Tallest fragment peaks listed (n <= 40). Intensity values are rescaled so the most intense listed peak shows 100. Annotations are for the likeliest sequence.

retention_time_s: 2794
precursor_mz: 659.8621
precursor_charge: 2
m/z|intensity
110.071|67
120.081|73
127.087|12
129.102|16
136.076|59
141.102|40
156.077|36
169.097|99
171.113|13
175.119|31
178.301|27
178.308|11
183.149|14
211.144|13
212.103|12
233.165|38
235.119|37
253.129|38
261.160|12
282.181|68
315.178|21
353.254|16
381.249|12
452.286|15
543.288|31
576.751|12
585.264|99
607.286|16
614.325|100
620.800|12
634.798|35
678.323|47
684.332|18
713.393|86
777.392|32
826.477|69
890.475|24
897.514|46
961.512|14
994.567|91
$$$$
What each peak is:
120.08,imm. F
175.12,y1
233.17,a2
261.16,b2
315.18,y3-CH4SO
543.29,y5-CH4SO
607.29,y5
614.33,y6-CH4SO
678.32,y6
713.39,y7-CH4SO
777.39,y7
826.48,y8-CH4SO
890.48,y8
897.51,y9-CH4SO
961.51,y9
994.57,y10-CH4SO
Candidate: FLPALVAVEGM(ox)R
Confidence: firm
Mods: oxidation on M11; Formula: C60H99N15O16S; Monoisotopic mass: 1317.7115 Da; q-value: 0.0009; Order not fixed by the main ion series: F1-L2, V8-M11

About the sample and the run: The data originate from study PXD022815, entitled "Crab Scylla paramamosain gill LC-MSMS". In terms of species, the sample is from Scylla paramamosain. Protease used: trypsin. The measurements used Orbitrap Fusion Lumos as the mass spectrometer and HCD for fragmentation.